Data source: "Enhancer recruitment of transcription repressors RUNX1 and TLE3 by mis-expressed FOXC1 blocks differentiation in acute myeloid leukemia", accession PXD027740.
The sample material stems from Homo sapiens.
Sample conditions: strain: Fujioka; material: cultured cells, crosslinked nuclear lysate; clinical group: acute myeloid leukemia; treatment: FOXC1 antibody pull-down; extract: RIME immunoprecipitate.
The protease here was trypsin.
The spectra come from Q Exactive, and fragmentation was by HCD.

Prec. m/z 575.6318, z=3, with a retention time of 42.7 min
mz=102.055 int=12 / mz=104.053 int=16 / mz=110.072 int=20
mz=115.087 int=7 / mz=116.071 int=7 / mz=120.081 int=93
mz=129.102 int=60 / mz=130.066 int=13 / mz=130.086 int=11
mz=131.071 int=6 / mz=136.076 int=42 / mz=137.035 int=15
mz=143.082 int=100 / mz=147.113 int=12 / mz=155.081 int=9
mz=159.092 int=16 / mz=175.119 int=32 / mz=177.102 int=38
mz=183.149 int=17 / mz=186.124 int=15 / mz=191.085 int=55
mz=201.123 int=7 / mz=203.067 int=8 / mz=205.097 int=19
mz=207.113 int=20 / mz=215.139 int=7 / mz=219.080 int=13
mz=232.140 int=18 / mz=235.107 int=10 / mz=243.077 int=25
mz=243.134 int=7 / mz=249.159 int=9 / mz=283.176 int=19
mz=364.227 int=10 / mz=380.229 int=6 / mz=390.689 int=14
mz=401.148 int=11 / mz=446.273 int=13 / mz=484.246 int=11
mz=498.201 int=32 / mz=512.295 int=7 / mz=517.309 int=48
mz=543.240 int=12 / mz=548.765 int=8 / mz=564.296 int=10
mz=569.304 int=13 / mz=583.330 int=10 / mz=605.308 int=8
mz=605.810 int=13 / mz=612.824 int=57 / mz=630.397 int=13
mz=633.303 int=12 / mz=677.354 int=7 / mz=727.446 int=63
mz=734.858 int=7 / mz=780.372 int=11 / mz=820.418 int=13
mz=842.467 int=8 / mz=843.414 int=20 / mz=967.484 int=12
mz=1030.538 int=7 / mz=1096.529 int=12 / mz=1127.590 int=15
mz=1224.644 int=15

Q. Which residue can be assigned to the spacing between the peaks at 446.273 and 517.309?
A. The gap comes to 71.036. The residue that fits is alanine (A), residue mass 71.037.

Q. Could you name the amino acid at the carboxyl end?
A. It is arginine (R).

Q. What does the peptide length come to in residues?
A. 17 amino acid residues.

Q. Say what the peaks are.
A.
m/z 727.446: y7
m/z 612.824: y12++
m/z 191.085: a2
m/z 517.309: y5
m/z 498.201: int(PPGMD)
m/z 175.119: y1
m/z 283.176: int(PGK)
m/z 104.053: imm. M
m/z 1127.590: y11
m/z 1224.644: y12
m/z 446.273: y4
m/z 630.397: y6
m/z 219.080: b2
m/z 401.148: int(PGMD)
m/z 364.227: y7++
m/z 564.296: y11++
m/z 842.467: y8
m/z 1030.538: y10
m/z 380.229: int(PGKP)

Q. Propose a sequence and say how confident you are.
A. SMPGKPPGMDPIASALR
Chance of being right: 99%
Alternative assignments: n/a

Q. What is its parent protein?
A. Isoform 3 of Transducin-like enhancer protein 3 (TLE3, Q04726-3), residues 339 to 355; the same sequence is also encoded elsewhere (other genes: 1).